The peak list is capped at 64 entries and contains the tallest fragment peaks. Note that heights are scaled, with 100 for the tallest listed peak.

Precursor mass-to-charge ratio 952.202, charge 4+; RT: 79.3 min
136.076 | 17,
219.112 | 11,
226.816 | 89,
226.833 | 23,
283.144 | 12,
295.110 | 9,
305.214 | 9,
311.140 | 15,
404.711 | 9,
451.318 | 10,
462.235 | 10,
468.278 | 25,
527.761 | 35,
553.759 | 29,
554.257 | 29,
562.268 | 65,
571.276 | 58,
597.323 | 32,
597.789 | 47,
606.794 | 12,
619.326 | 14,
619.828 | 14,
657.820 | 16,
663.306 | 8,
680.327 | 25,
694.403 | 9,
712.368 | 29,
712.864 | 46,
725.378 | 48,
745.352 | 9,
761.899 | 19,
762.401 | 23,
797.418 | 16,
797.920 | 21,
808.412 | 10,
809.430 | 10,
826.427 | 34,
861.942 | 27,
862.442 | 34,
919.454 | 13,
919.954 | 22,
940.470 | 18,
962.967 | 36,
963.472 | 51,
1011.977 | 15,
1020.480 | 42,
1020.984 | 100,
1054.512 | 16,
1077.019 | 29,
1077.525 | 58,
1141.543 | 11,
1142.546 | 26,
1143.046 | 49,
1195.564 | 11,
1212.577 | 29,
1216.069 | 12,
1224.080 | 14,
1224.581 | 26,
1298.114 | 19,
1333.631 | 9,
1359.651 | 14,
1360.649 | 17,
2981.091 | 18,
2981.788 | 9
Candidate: [TMTpro]-YEQTNNSAFYMIDSDEAVWNTGRDEGGK[TMTpro]
Confidence in the match: firm
Calculated mass: 3804.7823 Da
Share of listed intensity explained: 64%
Bonds covered: 22 of 27
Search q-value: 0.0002
Taxon: Bdellovibrio bacteriovorus
Order taken from the database: N20-R23, E25-G27
Labelled peaks: 451.318 -> y1, 694.403 -> y4, 809.430 -> y5, 619.326 -> y9++, 712.368 -> y10++, 761.899 -> y11++, 797.418 -> y12++, 861.942 -> y13++, 919.454 -> y14++, 962.967 -> y15++, 1020.480 -> y16++, 1077.019 -> y17++, 1142.546 -> y18++, 1224.080 -> y19++, 468.278 -> b1, 597.323 -> b2, 725.378 -> b3, 826.427 -> b4, 940.470 -> b5, 1054.512 -> b6, 1141.543 -> b7, 1212.577 -> b8, 1359.651 -> b9, 1011.977 -> y16-NH3++, 808.412 -> b4-H2O, 1195.564 -> b8-NH3, 136.076 -> imm Y, 305.214 -> tag ion, 619.828 -> y9++ isotope, 712.864 -> y10++ isotope, 762.401 -> y11++ isotope, 797.920 -> y12++ isotope, 862.442 -> y13++ isotope, 919.954 -> y14++ isotope, 963.472 -> y15++ isotope, 1020.984 -> y16++ isotope, 1077.525 -> y17++ isotope, 1143.046 -> y18++ isotope, 1224.581 -> y19++ isotope, 1360.649 -> b9 isotope

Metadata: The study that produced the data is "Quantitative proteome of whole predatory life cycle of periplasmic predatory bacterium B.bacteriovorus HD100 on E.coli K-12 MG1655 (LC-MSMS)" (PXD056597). The material is from Bdellovibrio bacteriovorus HD100. Experimental condition: strain: HD100 and K-12 MG1655; material: cell pellet; genotype: wild type; medium: Ca/HEPES buffer. Protease used: trypsin. Spectra were acquired on Orbitrap Fusion Lumos.